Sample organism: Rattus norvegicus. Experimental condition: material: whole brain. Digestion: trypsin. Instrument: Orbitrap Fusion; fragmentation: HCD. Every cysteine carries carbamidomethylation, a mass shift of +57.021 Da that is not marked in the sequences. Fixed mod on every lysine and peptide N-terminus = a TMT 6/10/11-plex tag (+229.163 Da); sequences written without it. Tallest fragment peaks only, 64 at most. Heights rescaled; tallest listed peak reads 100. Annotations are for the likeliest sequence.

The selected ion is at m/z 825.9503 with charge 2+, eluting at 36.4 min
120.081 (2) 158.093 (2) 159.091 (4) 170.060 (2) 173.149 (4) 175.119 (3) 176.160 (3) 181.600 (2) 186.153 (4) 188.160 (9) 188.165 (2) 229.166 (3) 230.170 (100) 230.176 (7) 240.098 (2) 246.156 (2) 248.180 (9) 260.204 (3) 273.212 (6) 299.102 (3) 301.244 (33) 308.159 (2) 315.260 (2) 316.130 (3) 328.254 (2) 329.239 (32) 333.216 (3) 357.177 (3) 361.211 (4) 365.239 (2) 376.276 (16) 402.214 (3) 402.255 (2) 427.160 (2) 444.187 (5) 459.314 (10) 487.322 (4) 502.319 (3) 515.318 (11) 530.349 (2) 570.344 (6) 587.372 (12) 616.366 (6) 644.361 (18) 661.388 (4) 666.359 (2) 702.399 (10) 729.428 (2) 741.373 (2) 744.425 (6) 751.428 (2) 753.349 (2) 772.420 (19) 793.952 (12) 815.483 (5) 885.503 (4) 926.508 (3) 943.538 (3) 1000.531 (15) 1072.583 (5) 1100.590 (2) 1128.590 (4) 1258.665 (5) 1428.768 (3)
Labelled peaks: {"376.276": "y1 +K", "329.239": "b1 +V", "515.318": "b2 +W", "644.361": "b3 +E", "772.420": "b4 +Q", "885.503": "b5 +I", "1000.531": "b6 +D", "1128.590": "b7 +Q", "459.314": "y2-CH4SO", "587.372": "y3-CH4SO", "702.399": "y4-CH4SO", "815.483": "y5-CH4SO", "943.538": "y6-CH4SO", "1072.583": "y7-CH4SO", "1258.665": "y8-CH4SO", "301.244": "a1", "487.322": "a2", "616.366": "a3", "744.425": "a4", "1100.590": "a7", "793.952": "precursor-CH4SO++", "357.177": "internal QID", "444.187": "internal WEQ", "159.091": "imm W", "230.170": "whole tag"}
Top candidate: VWEQIDQM(+15.99)K
Confidence: 0.99
Other contenders: none in contention
Precursor mass error: +0.5 ppm; Intensity explained: 74%; Bonds covered: 8 of 8; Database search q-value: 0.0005; Precursor neutral mass: 1649.886 Da